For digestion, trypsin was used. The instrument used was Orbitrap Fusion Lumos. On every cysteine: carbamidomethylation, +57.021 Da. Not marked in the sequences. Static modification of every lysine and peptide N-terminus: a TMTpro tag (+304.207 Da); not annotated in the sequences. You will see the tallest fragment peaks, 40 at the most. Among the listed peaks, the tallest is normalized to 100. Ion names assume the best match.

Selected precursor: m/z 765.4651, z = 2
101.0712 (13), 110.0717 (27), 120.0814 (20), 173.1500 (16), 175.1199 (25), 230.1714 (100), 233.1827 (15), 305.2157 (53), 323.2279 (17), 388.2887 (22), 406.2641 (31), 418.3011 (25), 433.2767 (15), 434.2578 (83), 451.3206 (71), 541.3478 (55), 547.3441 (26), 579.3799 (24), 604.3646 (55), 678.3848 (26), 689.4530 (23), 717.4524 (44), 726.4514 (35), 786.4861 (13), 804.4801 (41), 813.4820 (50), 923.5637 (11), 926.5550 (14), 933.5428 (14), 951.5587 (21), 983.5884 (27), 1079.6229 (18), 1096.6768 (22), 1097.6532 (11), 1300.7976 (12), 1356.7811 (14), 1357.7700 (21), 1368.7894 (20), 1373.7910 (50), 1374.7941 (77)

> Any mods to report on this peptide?
No, nothing to report.

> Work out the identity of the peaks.
451.3206 y1 | 579.3799 y2 | 726.4514 y3 | 813.4820 y4 | 926.5550 y5 | 983.5884 y6 | 1096.6768 y7 | 434.2578 b1 | 547.3441 b2 | 604.3646 b3 | 717.4524 b4 | 804.4801 b5 | 951.5587 b6 | 1079.6229 b7 | 933.5428 b6-H2O | 406.2641 a1 | 689.4530 a4 | 101.0712 imm Q | 120.0814 imm F | 305.2157 cleaved tag

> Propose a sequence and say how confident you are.
ELGLSFQK (confidence 0.99)

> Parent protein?
Protein PALS1 (Pals1, Q9JLB2), residues 368 to 375.